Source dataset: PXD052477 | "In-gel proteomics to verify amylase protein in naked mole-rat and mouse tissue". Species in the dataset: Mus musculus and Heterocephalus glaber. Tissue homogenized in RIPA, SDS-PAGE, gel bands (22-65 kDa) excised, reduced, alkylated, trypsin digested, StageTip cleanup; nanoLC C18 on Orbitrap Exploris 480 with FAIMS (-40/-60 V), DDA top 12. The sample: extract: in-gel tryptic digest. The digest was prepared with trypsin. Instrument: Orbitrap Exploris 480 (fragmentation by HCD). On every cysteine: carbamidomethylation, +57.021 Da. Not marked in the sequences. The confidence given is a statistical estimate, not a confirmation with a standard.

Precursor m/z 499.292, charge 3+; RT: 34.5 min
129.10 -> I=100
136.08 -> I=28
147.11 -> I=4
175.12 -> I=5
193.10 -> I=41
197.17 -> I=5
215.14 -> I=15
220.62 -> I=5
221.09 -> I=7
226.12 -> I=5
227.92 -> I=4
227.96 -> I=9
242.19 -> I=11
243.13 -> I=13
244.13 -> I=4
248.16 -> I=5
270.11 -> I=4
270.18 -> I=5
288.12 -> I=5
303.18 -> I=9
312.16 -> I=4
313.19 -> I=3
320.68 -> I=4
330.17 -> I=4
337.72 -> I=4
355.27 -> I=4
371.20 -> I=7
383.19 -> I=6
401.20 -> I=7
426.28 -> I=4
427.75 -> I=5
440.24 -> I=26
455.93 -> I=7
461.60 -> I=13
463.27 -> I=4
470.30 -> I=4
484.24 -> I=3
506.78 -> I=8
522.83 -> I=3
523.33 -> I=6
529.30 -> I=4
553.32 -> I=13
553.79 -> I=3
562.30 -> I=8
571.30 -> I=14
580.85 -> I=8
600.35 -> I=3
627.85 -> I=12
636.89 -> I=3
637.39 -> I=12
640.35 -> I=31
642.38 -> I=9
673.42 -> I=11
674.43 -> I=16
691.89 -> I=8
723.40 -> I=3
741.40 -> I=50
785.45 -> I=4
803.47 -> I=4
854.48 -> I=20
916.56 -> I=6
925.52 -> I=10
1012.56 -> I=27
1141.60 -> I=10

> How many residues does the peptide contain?
The peptide has 13 residues.

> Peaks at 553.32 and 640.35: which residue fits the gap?
The gap amounts to 87.03; the matching residue is serine (S) at residue mass 87.03.

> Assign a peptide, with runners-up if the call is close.
IKIESALTSLHQR (very high)

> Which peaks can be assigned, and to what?
y1 175.12 | internal LT 215.14 | y3++ 220.62 | b2 242.19 | internal IE 243.13 | internal ESA-H2O 270.11 | internal ESA 288.12 | y2 303.18 | internal IES-H2O 312.16 | y5++ 320.68 | internal IES 330.17 | b3 355.27 | y6++ 371.20 | internal IESA 401.20 | y7++ 427.75 | y3 440.24 | y12+++ 461.60 | y8++ 463.27 | y9++ 506.78 | y4 553.32 | y10-H2O++ 562.30 | y10++ 571.30 | y11++ 627.85 | y5 640.35 | b6 642.38 | y12++ 691.89 | y6 741.40 | y7 854.48 | y8 925.52 | y9 1012.56 | y10 1141.60